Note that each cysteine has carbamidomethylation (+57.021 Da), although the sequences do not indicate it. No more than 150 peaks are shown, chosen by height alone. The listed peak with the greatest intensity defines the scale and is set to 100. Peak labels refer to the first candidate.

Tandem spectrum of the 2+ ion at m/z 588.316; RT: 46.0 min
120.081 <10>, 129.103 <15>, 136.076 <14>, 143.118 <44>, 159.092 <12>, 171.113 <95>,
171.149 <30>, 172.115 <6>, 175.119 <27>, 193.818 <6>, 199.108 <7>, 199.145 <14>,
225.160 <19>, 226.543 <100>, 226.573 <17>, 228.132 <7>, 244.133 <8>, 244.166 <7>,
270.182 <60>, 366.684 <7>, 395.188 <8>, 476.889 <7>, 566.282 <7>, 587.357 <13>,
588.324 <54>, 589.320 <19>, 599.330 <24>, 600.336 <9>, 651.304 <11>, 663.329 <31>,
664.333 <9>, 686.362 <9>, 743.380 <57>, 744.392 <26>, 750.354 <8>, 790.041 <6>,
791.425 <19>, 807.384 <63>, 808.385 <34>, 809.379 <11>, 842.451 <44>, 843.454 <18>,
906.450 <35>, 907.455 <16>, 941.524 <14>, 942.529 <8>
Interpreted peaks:
120.081 immonium F
143.118 a2
171.113 b2
171.149 internal-VV-28
172.115 b2 13C
175.119 y1
199.145 internal-VV
270.182 b3
395.188 y7-18^2
566.282 y4
599.330 y5-64
600.336 y5-64 13C
663.329 y5
664.333 y5 13C
686.362 y6-64
743.380 y7-64
750.354 y6
807.384 y7
808.385 y7 13C
842.451 y8-64
843.454 y8-64 13C
906.450 y8
907.455 y8 13C
941.524 y9-64
942.529 y9-64 13C
ID: AVVVGSPPM(+15.99)FR - very strong, 99%
Modified residues: oxidation on M9
Calculated mass: 1174.6169 Da
Share of listed intensity explained: 64%
Source protein: NAD binding dehydrogenase (FOMPIDRAFT_1021223, S8ETQ8)
Residues whose order the peaks leave open: A1-V2, P8-F10

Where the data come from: The sample was taken from Fomitopsis pinicola. Protein digestion was performed with trypsin. Instrument for these spectra: Orbitrap Exploris 480.